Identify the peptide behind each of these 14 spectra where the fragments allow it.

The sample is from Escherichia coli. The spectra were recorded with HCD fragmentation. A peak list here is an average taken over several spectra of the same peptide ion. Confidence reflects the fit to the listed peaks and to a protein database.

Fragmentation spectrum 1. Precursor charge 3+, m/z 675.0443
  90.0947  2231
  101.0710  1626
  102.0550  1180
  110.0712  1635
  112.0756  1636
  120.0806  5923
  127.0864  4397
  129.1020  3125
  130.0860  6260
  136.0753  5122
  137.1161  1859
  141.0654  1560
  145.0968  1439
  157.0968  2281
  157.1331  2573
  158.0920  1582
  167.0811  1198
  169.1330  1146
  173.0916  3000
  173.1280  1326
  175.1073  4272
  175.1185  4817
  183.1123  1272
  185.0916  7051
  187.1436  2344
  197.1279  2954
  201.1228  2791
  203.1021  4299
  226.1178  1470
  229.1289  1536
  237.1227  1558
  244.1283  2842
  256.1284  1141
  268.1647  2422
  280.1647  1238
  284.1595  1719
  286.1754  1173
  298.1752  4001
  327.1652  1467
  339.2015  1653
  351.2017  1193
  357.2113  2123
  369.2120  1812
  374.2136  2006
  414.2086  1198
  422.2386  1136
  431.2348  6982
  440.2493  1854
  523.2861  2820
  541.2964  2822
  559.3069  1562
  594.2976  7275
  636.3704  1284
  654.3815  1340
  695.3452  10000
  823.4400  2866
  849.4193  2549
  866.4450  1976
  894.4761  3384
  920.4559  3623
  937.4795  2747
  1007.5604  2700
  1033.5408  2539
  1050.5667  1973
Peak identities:
* 175.1185 = y1 +R
* 374.2136 = y4 +GAA
* 431.2348 = y5 +G
* 594.2976 = y6 +Y
* 695.3452 = y7 +T
* 823.4400 = y8 +K
* 894.4761 = y9 +A
* 1007.5604 = y10 +L
* 203.1021 = b2 +TT
* 158.0920 = y1-NH3
* 229.1289 = y2-NH3
* 414.2086 = y5-NH3
* 185.0916 = b2-H2O
* 298.1752 = b3-H2O
* 175.1073 = a2
* 268.1647 = internal AIT-H2O
* 286.1754 = internal AIT
* 357.2113 = internal AAIT
* 136.0753 = imm. Y
Top candidate: TTLT[Carbamyl]AAITTVLAKTYGGAAR
Reliability: 90%
Next best: none close
Elemental formula: C88H151N25O29

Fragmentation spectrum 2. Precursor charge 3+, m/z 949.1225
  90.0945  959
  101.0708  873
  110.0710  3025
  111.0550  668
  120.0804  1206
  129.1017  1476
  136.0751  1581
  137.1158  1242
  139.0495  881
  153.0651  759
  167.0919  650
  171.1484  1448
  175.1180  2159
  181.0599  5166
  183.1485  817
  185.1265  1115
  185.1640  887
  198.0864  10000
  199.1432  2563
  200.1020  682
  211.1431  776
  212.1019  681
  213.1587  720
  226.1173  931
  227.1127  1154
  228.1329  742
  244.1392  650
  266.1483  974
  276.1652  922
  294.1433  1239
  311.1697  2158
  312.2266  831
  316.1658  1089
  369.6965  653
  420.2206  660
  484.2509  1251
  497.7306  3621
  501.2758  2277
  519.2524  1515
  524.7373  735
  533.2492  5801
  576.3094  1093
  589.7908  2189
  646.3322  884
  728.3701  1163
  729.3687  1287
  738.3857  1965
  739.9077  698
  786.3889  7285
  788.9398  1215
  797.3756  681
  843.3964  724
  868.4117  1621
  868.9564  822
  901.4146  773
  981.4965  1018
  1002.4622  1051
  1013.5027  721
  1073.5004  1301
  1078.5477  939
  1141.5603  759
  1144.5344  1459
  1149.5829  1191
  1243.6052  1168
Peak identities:
* 175.1180 = y1 +R
* 276.1652 = y2 +T
* 501.2758 = y4 +PQ
* 729.3687 = y6 +PM
* 786.3889 = y7 +G
* 901.4146 = y8 +D
* 1002.4622 = y9 +T
* 1073.5004 = y10 +A
* 1144.5344 = y11 +A
* 1243.6052 = y12 +V
* 484.2509 = y4-NH3
* 200.1020 = internal GAA
* 312.2266 = internal LVV
* 101.0708 = imm. Q
Top candidate: [Succinyl]-NM[Oxidation]ITGAAQMDGAILVVAATDGPMPQTR
Reliability: 45%
Next best: [Succinyl]-NMITGAAQM[Oxidation]DGAILVVAATDGPMPQTR (40%)

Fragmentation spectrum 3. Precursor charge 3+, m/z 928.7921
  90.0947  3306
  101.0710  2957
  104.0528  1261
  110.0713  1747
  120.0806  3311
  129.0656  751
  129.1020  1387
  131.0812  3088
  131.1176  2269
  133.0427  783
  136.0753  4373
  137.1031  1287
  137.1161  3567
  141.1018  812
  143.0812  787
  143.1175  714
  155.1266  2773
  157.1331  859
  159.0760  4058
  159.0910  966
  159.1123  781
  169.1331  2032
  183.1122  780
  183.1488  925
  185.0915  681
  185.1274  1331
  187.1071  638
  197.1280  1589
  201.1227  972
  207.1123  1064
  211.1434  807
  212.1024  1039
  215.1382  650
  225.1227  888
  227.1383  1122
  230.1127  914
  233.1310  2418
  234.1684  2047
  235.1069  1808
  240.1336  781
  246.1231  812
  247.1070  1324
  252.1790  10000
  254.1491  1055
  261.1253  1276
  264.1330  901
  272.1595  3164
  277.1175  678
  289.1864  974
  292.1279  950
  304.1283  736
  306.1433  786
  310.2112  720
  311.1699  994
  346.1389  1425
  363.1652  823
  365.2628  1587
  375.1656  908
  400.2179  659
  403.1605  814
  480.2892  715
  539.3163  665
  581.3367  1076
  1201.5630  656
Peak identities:
* 159.0760 = b2 +SA
* 272.1595 = b3 +L
* 400.2179 = b4 +Q
* 129.1020 = y1-H2O
* 227.1383 = y2-NH3
* 254.1491 = b3-H2O
* 131.0812 = a2
* 101.0710 = imm. Q
* 104.0528 = imm. M
* 136.0753 = imm. Y
Top candidate: SALQY[Carbamidomethyl]AASVAGLM[Carbamidomethyl]ITTECM[Carbamidomethyl]VTDLPK
Reliability: 35%
Next best: SALQY[Carbamidomethyl]AASVAGLMITTECM[Carbamidomethyl]VTD[Carbamidomethyl]LPK (5%); SALQY[Carbamidomethyl]AASVAGLMITTE[Carbamidomethyl]CM[Carbamidomethyl]VTDLPK (5%)

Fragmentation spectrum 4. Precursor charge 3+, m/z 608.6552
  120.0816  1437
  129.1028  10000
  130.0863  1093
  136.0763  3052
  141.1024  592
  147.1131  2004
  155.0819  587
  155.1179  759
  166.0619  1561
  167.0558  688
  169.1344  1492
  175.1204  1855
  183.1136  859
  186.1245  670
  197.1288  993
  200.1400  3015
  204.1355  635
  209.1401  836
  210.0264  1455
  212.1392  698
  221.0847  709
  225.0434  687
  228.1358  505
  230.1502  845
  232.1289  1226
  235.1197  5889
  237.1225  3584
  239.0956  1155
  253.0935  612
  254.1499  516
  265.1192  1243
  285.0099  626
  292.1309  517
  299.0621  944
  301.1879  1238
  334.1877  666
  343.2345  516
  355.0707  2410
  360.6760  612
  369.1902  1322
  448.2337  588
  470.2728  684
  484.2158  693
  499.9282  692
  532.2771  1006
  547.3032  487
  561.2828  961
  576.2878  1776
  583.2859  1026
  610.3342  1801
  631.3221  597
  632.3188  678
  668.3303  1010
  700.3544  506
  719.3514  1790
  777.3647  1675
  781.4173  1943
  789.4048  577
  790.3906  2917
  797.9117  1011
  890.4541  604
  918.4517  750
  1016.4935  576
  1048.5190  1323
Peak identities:
* 232.1289 = y2 +GK[Formyl]
* 369.1902 = y3 +H
* 484.2158 = y4 +D
* 583.2859 = y5 +V
* 360.6760 = y6 2+ +H
* 777.3647 = y7 +G
* 890.4541 = y8 +I
* 1048.5190 = y10 +GT
* 631.3221 = y12 2+ +NV
* 499.9282 = y14 3+ +HV
* 797.9117 = y15 2+ +P
* 532.2771 = y15 3+
* 230.1502 = b2 +TK
* 789.4048 = y15-NH3 2+
* 212.1392 = b2-H2O
Top candidate: TKPHVNVGTIGHVDHGK[Formyl]
Reliability: 90%
Next best: none close
Elemental formula: C79H126N26O24

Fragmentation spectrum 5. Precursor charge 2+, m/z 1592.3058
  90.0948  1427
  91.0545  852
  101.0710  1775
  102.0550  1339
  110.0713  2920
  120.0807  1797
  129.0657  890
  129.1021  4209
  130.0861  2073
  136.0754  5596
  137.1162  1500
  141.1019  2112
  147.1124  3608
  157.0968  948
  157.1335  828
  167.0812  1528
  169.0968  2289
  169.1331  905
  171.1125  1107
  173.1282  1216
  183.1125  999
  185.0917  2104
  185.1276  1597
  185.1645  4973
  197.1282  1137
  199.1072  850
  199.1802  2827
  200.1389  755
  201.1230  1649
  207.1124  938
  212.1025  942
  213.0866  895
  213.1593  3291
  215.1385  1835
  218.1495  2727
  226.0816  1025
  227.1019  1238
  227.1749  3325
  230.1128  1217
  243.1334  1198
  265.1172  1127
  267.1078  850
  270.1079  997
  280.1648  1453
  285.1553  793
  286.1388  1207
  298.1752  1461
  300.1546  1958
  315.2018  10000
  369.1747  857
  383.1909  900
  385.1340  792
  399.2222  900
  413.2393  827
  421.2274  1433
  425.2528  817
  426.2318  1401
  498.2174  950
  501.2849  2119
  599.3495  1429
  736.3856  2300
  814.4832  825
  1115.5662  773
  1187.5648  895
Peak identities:
* 147.1124 = y1 +K
* 218.1495 = y2 +A
* 315.2018 = y3 +P
* 599.3495 = y6 +VGQ
* 213.1593 = b2 +VL
* 129.1021 = y1-H2O
* 130.0861 = y1-NH3
* 200.1389 = y2-H2O
* 201.1230 = y2-NH3
* 298.1752 = y3-NH3
* 425.2528 = y4-H2O
* 426.2318 = y4-NH3
* 185.1645 = a2
* 285.1553 = internal VGQ
* 286.1388 = internal TPS
* 300.1546 = internal TTP
* 383.1909 = internal DR[Label:13C(6)15N(4)]T
* 399.2222 = internal TPSI
* 101.0710 = imm. Q
* 102.0550 = imm. E
* 136.0754 = imm. Y
Top candidate: VLENAEGDR[Label:13C(6)15N(4)]TTPSIIAYTQDGETLVGQPAK
Reliability: 60%
Next best: none close

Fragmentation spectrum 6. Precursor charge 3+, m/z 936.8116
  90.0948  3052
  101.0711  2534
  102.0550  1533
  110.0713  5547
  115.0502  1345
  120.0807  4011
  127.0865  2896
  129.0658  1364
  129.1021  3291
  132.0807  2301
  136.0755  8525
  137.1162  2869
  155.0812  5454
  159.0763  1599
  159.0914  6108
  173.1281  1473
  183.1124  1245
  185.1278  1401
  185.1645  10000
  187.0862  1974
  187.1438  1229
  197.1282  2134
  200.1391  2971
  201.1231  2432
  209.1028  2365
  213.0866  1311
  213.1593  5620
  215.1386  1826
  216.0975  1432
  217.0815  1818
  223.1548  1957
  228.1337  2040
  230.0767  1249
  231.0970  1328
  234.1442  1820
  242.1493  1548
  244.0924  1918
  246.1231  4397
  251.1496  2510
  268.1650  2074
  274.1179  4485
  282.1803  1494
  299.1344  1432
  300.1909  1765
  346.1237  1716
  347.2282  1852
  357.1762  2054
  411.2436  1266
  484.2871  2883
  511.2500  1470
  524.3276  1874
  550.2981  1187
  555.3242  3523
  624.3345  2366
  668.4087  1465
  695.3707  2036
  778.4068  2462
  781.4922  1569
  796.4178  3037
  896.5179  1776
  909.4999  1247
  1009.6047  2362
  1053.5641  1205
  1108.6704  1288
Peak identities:
* 234.1442 = y2 +SK
* 347.2282 = y3 +I
* 484.2871 = y4 +H
* 555.3242 = y5 +A
* 668.4087 = y6 +I
* 781.4922 = y7 +L
* 896.5179 = y8 +D
* 1009.6047 = y9 +L
* 1108.6704 = y10 +V
* 213.1593 = b2 +LV
* 300.1909 = b3 +S
* 129.1021 = y1-H2O
* 282.1803 = b3-H2O
* 185.1645 = a2
* 102.0550 = imm. E
* 110.0713 = imm. H
* 136.0755 = imm. Y
* 159.0914 = imm. W
Top candidate: LVSWYDNETGYS[Carbamyl]NKVLDLIAHISK
Reliability: 90%
Next best: none close
Elemental formula: C127H194N32O40
Organism: Escherichia coli

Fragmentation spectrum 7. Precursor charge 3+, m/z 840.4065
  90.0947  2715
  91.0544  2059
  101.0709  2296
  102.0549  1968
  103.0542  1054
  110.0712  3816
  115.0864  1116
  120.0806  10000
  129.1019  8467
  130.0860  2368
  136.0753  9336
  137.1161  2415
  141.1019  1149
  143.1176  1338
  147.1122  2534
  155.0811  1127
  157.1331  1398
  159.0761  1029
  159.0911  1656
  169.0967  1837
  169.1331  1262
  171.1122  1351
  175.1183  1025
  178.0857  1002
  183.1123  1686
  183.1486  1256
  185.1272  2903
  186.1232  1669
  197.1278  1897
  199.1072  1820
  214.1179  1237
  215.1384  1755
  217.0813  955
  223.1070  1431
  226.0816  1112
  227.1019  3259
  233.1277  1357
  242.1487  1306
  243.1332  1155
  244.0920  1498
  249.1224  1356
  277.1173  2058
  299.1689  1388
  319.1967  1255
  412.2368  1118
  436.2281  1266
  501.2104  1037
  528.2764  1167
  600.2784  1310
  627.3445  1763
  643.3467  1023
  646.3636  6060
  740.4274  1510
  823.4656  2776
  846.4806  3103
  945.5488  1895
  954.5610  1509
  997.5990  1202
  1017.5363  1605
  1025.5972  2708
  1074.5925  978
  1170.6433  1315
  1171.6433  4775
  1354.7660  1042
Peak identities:
* 175.1183 = y1 +R
* 646.3636 = y12-H2O 2+
* 223.1070 = a2
* 102.0549 = imm. E
* 110.0712 = imm. H
* 120.0806 = imm. F
* 136.0753 = imm. Y
Top candidate: YSDN[Deamidated]GSTLSAVNF[Deamidated]PEVSLPLHGGR
Reliability: 50%
Next best: YSDNGSTLSAVN[Deamidated]F[Deamidated]PEVSLPLHGGR (5%)

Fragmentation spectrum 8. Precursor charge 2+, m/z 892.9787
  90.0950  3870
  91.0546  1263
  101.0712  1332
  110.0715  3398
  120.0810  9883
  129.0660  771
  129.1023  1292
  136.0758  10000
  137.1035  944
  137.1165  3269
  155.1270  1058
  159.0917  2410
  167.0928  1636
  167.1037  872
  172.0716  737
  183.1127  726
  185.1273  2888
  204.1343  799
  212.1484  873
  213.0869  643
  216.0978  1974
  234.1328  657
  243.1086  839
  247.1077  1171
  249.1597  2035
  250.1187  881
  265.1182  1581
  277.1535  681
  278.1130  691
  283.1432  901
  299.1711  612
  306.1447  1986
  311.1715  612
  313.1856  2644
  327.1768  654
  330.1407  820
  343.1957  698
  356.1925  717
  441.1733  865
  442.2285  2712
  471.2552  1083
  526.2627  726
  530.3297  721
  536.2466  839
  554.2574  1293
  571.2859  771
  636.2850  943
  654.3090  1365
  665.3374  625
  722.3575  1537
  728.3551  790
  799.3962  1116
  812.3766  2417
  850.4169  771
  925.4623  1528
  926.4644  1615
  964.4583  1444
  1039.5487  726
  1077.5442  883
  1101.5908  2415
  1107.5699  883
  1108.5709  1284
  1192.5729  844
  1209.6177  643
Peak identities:
* 204.1343 = y2 +GK
* 530.3297 = y5 +K[Formyl]AV
* 1101.5908 = y12
* 129.0660 = b2 +GA
* 216.0978 = b3 +S
* 571.2859 = b6 +QNI
* 129.1023 = y1-H2O
* 441.1733 = b5-NH3
* 554.2574 = b6-NH3
* 101.0712 = a2
Top candidate: GASQNIIPSSTGAAK[Formyl]AVGK
Reliability: 70%
Next best: GASQNIIPSSTGAAKAVGK[Formyl] (15%)
Organism: Escherichia coli

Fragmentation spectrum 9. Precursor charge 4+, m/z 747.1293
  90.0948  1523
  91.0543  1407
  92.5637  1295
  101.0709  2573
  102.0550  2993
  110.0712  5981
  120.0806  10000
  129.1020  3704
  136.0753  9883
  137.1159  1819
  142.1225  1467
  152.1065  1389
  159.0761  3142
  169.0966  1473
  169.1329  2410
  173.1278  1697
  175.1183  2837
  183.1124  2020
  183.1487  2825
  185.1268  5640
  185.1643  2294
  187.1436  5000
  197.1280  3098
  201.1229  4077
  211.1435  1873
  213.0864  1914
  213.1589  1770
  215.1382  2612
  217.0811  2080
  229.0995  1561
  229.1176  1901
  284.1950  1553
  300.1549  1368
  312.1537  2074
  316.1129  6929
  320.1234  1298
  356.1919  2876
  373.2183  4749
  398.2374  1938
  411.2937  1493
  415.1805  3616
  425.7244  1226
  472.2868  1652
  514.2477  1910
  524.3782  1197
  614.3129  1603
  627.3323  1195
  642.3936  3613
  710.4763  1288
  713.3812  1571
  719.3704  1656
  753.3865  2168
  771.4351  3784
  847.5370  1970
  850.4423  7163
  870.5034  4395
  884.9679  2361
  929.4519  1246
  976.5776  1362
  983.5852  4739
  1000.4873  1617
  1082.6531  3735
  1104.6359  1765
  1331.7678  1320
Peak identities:
* 175.1183 = y1 +R
* 215.1382 = b2 +LT
* 197.1280 = b2-H2O
* 312.1537 = b3-H2O
* 187.1436 = a2
* 320.1234 = internal N[Deamidated]GF
* 102.0550 = imm. E
* 110.0712 = imm. H
* 120.0806 = imm. F
* 136.0753 = imm. Y
Top candidate: LTN[Deamidated]GFEVTSYIGGEGHNLQ[Deamidated]EHSVILIR
Reliability: 25%
Next best: LTN[Deamidated]GFEVTSYIGGEGHN[Deamidated]LQEHSVILIR (20%); LTN[Deamidated]GFEVTSYIGGEGHNLQEHSVILIR[Deamidated] (10%)

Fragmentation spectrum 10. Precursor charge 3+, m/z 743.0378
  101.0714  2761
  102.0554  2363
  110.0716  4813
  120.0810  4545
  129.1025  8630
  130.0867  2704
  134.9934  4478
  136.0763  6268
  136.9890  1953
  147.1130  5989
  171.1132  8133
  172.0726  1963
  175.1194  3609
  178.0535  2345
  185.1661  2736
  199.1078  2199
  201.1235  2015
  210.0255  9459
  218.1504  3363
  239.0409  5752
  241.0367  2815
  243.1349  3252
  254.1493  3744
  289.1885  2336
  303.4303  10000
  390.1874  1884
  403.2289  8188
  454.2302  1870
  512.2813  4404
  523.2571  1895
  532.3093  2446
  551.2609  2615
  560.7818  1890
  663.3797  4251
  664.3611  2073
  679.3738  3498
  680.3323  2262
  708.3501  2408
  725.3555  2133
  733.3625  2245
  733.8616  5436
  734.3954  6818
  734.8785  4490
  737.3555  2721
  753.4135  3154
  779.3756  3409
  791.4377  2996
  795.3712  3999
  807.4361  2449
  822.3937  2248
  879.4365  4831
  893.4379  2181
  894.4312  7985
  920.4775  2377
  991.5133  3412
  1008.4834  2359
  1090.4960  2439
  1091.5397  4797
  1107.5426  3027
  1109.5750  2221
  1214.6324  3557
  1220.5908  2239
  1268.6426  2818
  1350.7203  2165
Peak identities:
* 147.1130 = y1 +K
* 218.1504 = y2 +A
* 289.1885 = y3 +A
* 403.2289 = y4 +N
* 532.3093 = y5 +I[Oxidation]
* 679.3738 = y6 +F
* 807.4361 = y7 +Q
* 1107.5426 = y10 +GNE
* 171.1132 = b2 +LG
* 551.2609 = b5 +EHN
* 779.3756 = b7 +ID
* 390.1874 = b7 2+
* 991.5133 = b9 +VL
* 560.7818 = b10 2+ +E
* 129.1025 = y1-H2O
* 130.0867 = y1-NH3
* 201.1235 = y2-NH3
* 1090.4960 = y10-NH3
* 523.2571 = a5
* 737.3555 = precursor-NH3 3+
* 101.0714 = imm. Q
* 102.0554 = imm. E
* 110.0716 = imm. H
* 120.0810 = imm. F
Top candidate: LGEHNIDVLEGNEQFI[Oxidation]NAAK
Reliability: 99%
Next best: none close
Elemental formula: C96H151N27O34

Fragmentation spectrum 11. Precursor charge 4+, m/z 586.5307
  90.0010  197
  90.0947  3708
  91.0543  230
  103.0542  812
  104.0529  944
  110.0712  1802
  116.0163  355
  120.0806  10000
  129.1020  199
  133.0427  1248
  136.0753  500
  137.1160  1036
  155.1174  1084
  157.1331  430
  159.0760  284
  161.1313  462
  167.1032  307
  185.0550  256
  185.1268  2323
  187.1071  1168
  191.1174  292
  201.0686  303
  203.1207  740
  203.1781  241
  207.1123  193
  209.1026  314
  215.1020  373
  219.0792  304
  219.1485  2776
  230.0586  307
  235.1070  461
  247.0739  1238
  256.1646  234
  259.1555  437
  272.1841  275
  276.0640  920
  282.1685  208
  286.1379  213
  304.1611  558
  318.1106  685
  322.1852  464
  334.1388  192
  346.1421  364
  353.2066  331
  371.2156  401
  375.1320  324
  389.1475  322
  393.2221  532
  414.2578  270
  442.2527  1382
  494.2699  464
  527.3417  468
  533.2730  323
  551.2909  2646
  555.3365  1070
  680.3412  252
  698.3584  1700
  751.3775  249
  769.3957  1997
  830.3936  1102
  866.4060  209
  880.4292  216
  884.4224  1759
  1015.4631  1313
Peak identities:
* 209.1026 = b4-NH3 2+
* 256.1646 = internal AAL
* 334.1388 = internal DAF
* 375.1320 = internal C[Carbamidomethyl]DV
* 389.1475 = internal LC[Carbamidomethyl]D
* 104.0529 = imm. M
* 110.0712 = imm. H
* 120.0806 = imm. F
* 133.0427 = imm. C(cam)
* 136.0753 = imm. Y
Top candidate: KYAALC[Carbamidomethyl]DVFVM[Carbamidomethyl]DAFGTAH[Carbamidomethyl]R[Carbamidomethyl]
Reliability: 25%
Next best: K[Carbamidomethyl]YAALC[Carbamidomethyl]DVFVM[Carbamidomethyl]DAFGTAHR[Carbamidomethyl] (10%); KYAALC[Carbamidomethyl]DVFVM[Carbamidomethyl]D[Carbamidomethyl]AFGTAHR[Carbamidomethyl] (5%); KYAALC[Carbamidomethyl]D[Carbamidomethyl]VFVM[Carbamidomethyl]DAFGTAHR[Carbamidomethyl] (5%)

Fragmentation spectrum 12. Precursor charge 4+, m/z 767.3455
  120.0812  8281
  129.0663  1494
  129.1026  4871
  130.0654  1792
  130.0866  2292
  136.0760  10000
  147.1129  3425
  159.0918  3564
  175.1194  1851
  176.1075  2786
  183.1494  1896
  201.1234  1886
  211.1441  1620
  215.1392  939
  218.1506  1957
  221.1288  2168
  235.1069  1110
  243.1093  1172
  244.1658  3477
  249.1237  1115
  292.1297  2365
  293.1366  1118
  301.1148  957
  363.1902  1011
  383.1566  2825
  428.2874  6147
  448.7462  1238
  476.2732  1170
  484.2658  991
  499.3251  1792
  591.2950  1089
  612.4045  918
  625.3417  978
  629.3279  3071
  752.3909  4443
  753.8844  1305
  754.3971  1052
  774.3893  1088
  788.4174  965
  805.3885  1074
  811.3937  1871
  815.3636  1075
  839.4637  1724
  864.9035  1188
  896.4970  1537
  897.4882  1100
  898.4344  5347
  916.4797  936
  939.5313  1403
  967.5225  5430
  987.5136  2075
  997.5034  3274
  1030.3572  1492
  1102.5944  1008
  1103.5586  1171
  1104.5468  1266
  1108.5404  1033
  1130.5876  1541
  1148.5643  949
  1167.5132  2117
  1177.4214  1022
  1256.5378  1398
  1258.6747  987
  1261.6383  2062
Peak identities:
* 147.1129 = y1 +K
* 218.1506 = y2 +A
* 428.2874 = y4 +PL
* 499.3251 = y5 +A
* 612.4045 = y6 +L
* 129.0663 = b2 +GA
* 243.1093 = b3 +N
* 1167.5132 = b11
* 129.1026 = y1-H2O
* 130.0866 = y1-NH3
* 201.1234 = y2-NH3
* 292.1297 = internal YAG
* 301.1148 = internal GQD
* 120.0812 = imm. F
* 136.0760 = imm. Y
* 293.1366 = internal YAG isotope
Top candidate: GANFDKYAGQDIVSNASC[Carbamidomethyl]T[Sulfo]TNC[Carbamidomethyl]LAPLAK
Reliability: 90%
Next best: none close
Elemental formula: C126H200N36O47S3
Organism: Escherichia coli

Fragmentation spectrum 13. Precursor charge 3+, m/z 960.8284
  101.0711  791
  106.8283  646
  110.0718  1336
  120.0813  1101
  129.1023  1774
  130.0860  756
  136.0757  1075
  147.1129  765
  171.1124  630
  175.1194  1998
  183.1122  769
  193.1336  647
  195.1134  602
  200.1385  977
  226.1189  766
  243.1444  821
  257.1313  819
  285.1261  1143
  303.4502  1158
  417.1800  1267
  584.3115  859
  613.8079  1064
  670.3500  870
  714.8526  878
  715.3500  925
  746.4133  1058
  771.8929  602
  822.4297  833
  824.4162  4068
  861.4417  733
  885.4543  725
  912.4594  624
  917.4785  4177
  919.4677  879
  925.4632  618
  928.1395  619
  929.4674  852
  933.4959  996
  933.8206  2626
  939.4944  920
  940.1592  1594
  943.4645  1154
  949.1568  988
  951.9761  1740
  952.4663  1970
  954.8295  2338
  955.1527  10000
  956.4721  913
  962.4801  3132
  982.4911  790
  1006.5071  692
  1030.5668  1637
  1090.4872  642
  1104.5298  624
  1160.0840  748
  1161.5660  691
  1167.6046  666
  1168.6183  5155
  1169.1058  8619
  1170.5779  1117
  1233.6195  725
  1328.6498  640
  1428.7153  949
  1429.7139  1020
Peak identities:
* 175.1194 = y1 +R
* 746.4133 = y8
* 917.4785 = y10 +GN
* 1030.5668 = y11 +L
* 1167.6046 = y12 +H
* 584.3115 = y12 2+
* 1428.7153 = y14 +TC[Carbamidomethyl]
* 714.8526 = y14 2+
* 417.1800 = b3 +[Acetyl]-M[Oxidation]LN
* 613.8079 = b10 2+
* 670.3500 = b11 2+ +I
* 982.4911 = b16 2+
* 285.1261 = b2-H2O
* 939.4944 = precursor-CH4SO 3+
* 954.8295 = precursor-H2O 3+
* 955.1527 = precursor-NH3 3+
* 110.0718 = imm. H
* 715.3500 = y14 2+ isotope
* 1429.7139 = y14 isotope
Top candidate: [Acetyl]-M[Oxidation]LNKPVEELNIITC[Carbamidomethyl]HLGNGGSVSAIR
Reliability: 90%
Next best: none close
Elemental formula: C122H206N36O40S2
Organism: Escherichia coli

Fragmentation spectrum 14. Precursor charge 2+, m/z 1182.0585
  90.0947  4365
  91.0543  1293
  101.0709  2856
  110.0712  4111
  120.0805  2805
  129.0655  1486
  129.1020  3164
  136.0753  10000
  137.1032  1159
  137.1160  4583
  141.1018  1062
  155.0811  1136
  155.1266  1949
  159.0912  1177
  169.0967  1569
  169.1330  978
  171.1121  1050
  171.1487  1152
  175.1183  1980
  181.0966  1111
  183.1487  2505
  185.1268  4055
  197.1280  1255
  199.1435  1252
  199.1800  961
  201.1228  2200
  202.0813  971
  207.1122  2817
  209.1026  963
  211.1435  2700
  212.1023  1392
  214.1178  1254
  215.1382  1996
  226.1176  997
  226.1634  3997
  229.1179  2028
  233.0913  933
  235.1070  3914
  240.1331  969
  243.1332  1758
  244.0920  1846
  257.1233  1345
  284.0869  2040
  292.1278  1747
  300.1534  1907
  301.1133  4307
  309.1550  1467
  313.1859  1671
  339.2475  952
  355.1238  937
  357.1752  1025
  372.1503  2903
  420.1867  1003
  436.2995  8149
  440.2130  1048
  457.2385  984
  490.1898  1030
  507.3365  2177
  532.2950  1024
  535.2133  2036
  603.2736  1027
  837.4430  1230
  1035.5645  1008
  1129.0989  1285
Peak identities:
* 155.1266 = y1 +K[Label:13C(6)15N(2)]
* 226.1634 = y2 +A
* 339.2475 = y3 +L
* 436.2995 = y4 +P
* 507.3365 = y5 +A
* 235.1070 = b2 +YA
* 292.1278 = b3 +G
* 420.1867 = b4 +Q
* 535.2133 = b5 +D
* 137.1160 = y1-H2O
* 207.1122 = a2
* 257.1233 = internal AGQ
* 301.1133 = internal GQD
* 357.1752 = internal QDI
* 372.1503 = internal AGQD
* 101.0709 = imm. Q
* 136.0753 = imm. Y
Top candidate: YAGQDIVSNASC[Carboxymethyl]TTNC[Carbamidomethyl]LAPLAK[Label:13C(6)15N(2)]
Reliability: 90%
Next best: none close
Elemental formula: C92[13C]6H159N25[15N]2O36S2
Organism: Escherichia coli